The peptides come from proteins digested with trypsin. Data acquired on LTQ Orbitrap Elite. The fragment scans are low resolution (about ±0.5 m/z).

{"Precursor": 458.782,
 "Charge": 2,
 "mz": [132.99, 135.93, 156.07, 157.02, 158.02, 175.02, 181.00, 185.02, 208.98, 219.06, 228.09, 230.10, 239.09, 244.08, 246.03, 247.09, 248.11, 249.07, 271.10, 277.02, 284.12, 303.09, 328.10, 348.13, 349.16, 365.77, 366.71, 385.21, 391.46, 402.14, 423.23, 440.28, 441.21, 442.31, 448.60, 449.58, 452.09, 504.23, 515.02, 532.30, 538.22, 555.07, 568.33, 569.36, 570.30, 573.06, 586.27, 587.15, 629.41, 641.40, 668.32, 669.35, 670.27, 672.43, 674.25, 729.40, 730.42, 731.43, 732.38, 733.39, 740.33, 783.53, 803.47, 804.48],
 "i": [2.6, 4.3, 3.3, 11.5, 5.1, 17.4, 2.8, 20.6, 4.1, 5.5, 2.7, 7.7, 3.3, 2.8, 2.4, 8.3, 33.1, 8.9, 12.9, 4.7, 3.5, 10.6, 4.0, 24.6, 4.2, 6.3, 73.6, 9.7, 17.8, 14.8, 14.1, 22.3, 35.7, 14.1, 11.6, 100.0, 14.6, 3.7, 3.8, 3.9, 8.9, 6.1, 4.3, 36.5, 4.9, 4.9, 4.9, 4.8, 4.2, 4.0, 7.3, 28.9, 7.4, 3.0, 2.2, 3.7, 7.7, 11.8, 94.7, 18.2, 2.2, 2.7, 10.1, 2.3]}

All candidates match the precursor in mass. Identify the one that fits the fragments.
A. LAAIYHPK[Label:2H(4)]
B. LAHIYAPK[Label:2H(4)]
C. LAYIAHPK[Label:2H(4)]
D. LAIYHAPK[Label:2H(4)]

C.

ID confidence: almost certain
Marked peaks:
  449.58 p-18^2
  732.38 y6
  366.71 y6^2
  569.36 y5
  248.11 y2
  669.35 b6
  348.13 b3
  185.02 b2
  733.39 y6 isotope
  402.14 y7^2
  157.02 a2
  803.47 y7
  385.21 y3
  230.10 y2-18
  670.27 b6 isotope
  570.30 y5 isotope
  532.30 b5
  804.48 y7 isotope